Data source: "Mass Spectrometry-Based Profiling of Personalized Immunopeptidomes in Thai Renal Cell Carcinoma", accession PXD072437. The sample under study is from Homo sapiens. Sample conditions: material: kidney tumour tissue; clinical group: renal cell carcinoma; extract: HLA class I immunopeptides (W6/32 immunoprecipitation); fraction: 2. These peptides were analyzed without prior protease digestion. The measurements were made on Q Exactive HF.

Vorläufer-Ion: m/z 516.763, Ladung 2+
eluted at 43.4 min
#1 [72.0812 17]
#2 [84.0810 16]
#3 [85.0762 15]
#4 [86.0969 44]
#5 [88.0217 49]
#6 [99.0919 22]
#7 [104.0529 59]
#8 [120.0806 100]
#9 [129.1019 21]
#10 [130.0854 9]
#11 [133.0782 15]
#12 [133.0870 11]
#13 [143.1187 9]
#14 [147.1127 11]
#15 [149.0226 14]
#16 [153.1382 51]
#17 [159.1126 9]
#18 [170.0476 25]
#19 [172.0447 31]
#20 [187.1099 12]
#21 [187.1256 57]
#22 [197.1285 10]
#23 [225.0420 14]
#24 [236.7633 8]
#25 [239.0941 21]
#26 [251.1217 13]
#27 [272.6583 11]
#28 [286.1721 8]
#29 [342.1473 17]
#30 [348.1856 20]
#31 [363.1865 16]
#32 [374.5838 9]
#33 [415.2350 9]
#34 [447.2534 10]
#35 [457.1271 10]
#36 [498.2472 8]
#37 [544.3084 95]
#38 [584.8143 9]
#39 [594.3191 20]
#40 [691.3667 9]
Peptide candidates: {"[Gln->pyro-Glu]-QVMFPVNSK": "99%"}
Modifications: cyclisation to pyroglutamate on the N-terminus | Calculated mass: 1031.5110 Da | Share of listed intensity explained: 43% | Backbone bonds with an ion: 5 of 8 | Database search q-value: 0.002 | Protein's organism: Homo sapiens
Peak identities:
72.0812,immonium V
84.0810,immonium K-NH3
104.0529,immonium M
120.0806,immonium F
129.1019,y_1-H2O
130.0854,y_1-NH3
147.1127,y_1
272.6583,y_5^2
342.1473,b_3
348.1856,y_3
447.2534,y_4
544.3084,y_5
691.3667,y_6